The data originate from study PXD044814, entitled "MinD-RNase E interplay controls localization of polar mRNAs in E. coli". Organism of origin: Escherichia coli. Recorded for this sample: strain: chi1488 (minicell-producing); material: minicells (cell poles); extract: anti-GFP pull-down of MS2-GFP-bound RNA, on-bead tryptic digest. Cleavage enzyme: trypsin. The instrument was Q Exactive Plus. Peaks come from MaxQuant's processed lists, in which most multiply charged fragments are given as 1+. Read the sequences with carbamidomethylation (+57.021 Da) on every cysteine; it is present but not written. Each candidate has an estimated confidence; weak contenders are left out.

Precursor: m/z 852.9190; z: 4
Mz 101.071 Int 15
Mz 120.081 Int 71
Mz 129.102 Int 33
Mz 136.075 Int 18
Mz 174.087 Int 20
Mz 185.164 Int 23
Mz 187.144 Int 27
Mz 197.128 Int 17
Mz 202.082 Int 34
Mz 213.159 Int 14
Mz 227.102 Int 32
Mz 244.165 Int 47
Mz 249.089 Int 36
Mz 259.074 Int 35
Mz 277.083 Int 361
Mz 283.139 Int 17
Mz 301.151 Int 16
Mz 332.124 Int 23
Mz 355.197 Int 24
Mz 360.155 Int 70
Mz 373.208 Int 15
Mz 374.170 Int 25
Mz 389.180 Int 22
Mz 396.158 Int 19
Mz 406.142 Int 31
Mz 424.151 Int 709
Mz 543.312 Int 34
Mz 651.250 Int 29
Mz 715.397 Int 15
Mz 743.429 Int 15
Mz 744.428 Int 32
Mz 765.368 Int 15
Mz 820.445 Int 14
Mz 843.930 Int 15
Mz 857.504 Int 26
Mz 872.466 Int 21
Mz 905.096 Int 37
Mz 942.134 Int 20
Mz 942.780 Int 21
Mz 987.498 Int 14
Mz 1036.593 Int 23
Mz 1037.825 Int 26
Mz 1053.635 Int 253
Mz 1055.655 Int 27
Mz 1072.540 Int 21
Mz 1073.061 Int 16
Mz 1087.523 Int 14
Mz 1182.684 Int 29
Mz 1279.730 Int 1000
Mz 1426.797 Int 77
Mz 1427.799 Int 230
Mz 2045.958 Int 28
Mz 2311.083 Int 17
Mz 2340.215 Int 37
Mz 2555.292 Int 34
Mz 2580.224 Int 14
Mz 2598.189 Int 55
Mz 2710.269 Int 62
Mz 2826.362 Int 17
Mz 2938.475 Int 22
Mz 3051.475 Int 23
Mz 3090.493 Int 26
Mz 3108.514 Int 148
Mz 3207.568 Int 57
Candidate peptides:
* NSVGNLILSAEHQGGNICIEVTDDGAGLNRER, probability 90%
Modified residues: only the fixed ones
Chemical formula: C139H230N46O52S
Theoretical neutral mass: 3407.6488 Da
Precursor mass error: -0.6 ppm
Share of listed intensity explained: 13%
Backbone bonds with an ion: 10 of 31
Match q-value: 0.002
Taxon: Escherichia coli
Observed mass: 3407.647 Da
What each peak is:
872.47: y8
987.50: y9
2045.96: y19
1087.52: y20(2+)
2311.08: y21
2598.19: y24
942.13: y26(3+)
3051.48: y28
3108.51: y29
3207.57: y30
202.08: b2
301.15: b3
2580.22: y24-H2O
3090.49: y29-H2O
283.14: b3-H2O
843.93: b17-H2O(2+)
174.09: a2
101.07: Imm-Q